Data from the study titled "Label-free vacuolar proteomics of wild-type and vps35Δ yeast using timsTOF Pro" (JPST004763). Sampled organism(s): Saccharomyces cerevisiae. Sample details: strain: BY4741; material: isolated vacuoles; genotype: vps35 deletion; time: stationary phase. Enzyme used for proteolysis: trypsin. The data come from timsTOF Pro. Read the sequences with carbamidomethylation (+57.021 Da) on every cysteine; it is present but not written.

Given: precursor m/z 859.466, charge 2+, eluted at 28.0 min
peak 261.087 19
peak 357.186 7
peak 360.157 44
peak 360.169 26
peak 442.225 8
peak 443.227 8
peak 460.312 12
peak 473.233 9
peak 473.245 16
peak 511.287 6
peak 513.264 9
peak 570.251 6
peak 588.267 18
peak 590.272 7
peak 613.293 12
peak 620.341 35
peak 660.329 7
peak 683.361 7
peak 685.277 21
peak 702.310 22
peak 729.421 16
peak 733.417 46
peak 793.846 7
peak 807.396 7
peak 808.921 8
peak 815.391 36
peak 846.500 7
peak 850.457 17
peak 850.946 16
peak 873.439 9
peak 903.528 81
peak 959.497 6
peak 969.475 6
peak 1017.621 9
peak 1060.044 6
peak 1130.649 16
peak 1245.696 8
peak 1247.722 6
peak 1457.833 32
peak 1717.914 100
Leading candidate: MEVLDNLGLLCSLIK 0.99
Molecular formula: C75H132N18O23S2
Theoretical neutral mass: 1716.9154 Da
Share of listed intensity explained: 78%
Bond coverage: 10 of 14
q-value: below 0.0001
Protein: Triacylglycerol lipase 3 (TGL3, P40308)
Location: 553-567
Protein's organism: Saccharomyces cerevisiae
Peak assignments: 261.087 is b(2), 360.157 is b(3), 442.225 is internal VLDN, 460.312 is y(4), 473.245 is b(4), 570.251 is b(5)-18, 588.267 is b(5), 620.341 is y(5), 685.277 is b(6)-17, 702.310 is b(6), 729.421 is y(13)^2, 733.417 is y(6), 815.391 is b(7), 846.500 is y(7), 850.457 is precursor-18^2, 850.946 is precursor-17^2, 903.528 is y(8), 1130.649 is y(10), 1245.696 is y(11), 1457.833 is y(13), 1717.914 is precursor